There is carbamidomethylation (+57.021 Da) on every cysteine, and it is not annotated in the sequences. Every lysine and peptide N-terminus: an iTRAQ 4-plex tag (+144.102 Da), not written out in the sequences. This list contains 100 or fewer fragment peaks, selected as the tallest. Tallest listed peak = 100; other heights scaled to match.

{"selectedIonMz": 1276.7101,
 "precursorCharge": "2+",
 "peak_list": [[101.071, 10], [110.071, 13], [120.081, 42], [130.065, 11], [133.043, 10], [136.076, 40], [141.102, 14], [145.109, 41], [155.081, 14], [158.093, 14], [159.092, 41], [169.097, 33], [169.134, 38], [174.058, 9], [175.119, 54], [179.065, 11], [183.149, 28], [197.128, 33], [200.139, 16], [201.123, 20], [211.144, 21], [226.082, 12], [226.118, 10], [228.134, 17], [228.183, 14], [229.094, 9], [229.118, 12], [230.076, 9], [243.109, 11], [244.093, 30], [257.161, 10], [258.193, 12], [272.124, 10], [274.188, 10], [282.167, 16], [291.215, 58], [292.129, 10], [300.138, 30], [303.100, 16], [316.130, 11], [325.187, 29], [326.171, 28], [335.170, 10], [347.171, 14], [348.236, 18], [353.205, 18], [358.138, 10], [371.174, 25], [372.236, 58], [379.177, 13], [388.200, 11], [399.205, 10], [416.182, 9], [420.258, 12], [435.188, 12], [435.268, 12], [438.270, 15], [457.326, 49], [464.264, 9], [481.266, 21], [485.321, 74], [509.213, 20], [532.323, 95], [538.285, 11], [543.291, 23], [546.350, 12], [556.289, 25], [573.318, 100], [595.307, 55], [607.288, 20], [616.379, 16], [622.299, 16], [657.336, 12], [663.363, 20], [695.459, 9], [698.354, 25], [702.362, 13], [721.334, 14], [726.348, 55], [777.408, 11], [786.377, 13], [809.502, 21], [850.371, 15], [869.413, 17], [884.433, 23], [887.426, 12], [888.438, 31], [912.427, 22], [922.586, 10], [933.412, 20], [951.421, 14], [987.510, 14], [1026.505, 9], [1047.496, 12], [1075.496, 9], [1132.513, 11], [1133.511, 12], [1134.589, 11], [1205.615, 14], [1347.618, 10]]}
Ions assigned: 291.215 y1 +K; 348.236 y2 +G; 435.268 y3 +S; 532.323 y4 +P; 663.363 y5 +M; 777.408 y6 +N; 258.193 b1 +L; 372.236 b2 +N; 485.321 b3 +L; 695.459 b5 +PI; 809.502 b6 +N; 922.586 b7 +I; 274.188 y1-NH3; 888.438 y7-H2O; 457.326 a3; 325.187 int(NLP); 371.174 int(PLC); 438.270 int(NLPI); 133.043 immonium C(cam); 145.109 cleaved tag
Shortlist:
* LNLPINIIGLAPLCENMPSGK: 0.99
Modified residues: only the fixed ones | Share of listed intensity explained: 29% | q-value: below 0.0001 | From protein: Cytosol aminopeptidase (Lap3, Q9CPY7) | Residues: 322-342 | Organism: Mus musculus | Precursor neutral mass: 2551.406 Da | Residues whose order the peaks leave open: P4-I5, I8-E15

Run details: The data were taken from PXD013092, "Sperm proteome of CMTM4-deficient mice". In terms of species, the sample is from Mus musculus. Sample conditions: material: sperm; itraq mix: Cmtm4 knockout and wild type. Enzymatic digestion was performed using trypsin. The instrument in this experiment was Q Exactive.